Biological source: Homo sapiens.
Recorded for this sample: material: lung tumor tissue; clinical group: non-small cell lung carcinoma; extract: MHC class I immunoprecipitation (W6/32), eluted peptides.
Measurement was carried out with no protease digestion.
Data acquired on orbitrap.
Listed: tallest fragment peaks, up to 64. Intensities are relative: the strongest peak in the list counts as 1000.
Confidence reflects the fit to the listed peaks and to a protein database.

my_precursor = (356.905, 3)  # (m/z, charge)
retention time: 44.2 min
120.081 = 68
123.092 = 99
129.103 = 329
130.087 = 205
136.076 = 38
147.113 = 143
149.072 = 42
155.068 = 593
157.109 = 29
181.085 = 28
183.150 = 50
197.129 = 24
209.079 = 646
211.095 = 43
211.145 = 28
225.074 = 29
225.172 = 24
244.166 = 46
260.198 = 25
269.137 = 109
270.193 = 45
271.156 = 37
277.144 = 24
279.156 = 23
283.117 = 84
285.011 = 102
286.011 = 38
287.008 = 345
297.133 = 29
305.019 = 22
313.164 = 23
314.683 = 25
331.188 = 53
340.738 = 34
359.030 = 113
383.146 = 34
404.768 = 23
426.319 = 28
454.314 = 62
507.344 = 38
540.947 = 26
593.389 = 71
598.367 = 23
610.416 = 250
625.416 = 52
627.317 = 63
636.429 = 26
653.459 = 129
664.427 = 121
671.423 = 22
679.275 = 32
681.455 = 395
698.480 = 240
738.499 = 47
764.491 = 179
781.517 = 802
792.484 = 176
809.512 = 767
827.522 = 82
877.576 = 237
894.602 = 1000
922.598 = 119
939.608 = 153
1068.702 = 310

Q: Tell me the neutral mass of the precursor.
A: 1067.693 Da, obtained as 3 × (m/z − 1.00728).

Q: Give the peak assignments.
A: 129.10 (y1-H2O); 130.09 (y1-NH3); 147.11 (y1); 260.20 (y2); 270.19 (b2); 426.32 (a4); 454.31 (b4); 593.39 (b5-NH3); 598.37 (y5-NH3); 610.42 (b5); 653.46 (a6); 664.43 (b6-NH3); 681.46 (b6); 781.52 (a7); 792.48 (b7-NH3); 809.51 (b7); 894.60 (a8); 922.60 (b8); 1068.70 (prec)

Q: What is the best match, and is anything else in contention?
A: RLAIRAQLK
Confidence: 0.99

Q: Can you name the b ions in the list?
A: b2, b4, b5, b6, b7 and b8.